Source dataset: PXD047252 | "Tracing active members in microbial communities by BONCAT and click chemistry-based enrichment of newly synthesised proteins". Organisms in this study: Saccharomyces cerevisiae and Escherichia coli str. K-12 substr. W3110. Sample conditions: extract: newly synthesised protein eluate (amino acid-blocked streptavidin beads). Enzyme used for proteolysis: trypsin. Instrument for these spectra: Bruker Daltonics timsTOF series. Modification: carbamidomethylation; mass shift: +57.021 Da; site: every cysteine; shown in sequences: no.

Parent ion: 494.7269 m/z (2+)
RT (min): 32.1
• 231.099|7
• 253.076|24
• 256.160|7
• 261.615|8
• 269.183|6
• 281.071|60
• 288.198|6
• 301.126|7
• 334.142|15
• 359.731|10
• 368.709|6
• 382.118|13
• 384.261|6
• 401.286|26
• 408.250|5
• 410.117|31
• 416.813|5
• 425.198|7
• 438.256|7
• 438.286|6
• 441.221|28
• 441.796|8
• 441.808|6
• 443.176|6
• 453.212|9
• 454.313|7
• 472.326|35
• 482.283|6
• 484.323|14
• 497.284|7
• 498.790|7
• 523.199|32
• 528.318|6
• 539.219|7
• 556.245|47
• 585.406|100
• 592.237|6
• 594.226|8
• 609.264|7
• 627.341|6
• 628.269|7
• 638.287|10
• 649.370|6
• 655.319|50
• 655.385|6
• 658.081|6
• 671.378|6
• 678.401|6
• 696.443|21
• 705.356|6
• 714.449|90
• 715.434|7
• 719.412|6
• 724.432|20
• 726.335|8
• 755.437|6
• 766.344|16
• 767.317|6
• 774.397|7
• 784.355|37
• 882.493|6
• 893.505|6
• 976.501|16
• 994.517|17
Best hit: GFEVDHER
ID confidence: near certain
Modifications: none; Chemical formula: C42H61N13O15; Calculated monoisotopic mass: 987.4410 Da; Intensity explained: 22%; Bonds covered: 4 of 7; Protein: Acetate kinase (ackA, P0A6A5); Location: 353-360; Precursor neutral mass: 987.439 Da; Stretches of unproven order: G1-F2, H6-R8
Assigned peaks:
• 231.099|7 = ?
• 253.076|24 = ?
• 256.160|7 = ?
• 261.615|8 = ?
• 269.183|6 = ?
• 281.071|60 = ?
• 288.198|6 = ?
• 301.126|7 = ?
• 334.142|15 = b3
• 359.731|10 = ?
• 368.709|6 = ?
• 382.118|13 = ?
• 384.261|6 = ?
• 401.286|26 = ?
• 408.250|5 = ?
• 410.117|31 = ?
• 416.813|5 = ?
• 425.198|7 = ?
• 438.256|7 = ?
• 438.286|6 = ?
• 441.221|28 = y3
• 441.796|8 = ?
• 441.808|6 = ?
• 443.176|6 = ?
• 453.212|9 = ?
• 454.313|7 = ?
• 472.326|35 = ?
• 482.283|6 = ?
• 484.323|14 = ?
• 497.284|7 = ?
• 498.790|7 = ?
• 523.199|32 = ?
• 528.318|6 = ?
• 539.219|7 = y4-NH3
• 556.245|47 = y4
• 585.406|100 = ?
• 592.237|6 = ?
• 594.226|8 = ?
• 609.264|7 = ?
• 627.341|6 = ?
• 628.269|7 = ?
• 638.287|10 = y5-NH3
• 649.370|6 = ?
• 655.319|50 = y5
• 655.385|6 = ?
• 658.081|6 = ?
• 671.378|6 = ?
• 678.401|6 = ?
• 696.443|21 = ?
• 705.356|6 = ?
• 714.449|90 = ?
• 715.434|7 = ?
• 719.412|6 = ?
• 724.432|20 = ?
• 726.335|8 = ?
• 755.437|6 = ?
• 766.344|16 = y6-H2O
• 767.317|6 = y6-NH3
• 774.397|7 = ?
• 784.355|37 = y6
• 882.493|6 = ?
• 893.505|6 = ?
• 976.501|16 = ?
• 994.517|17 = ?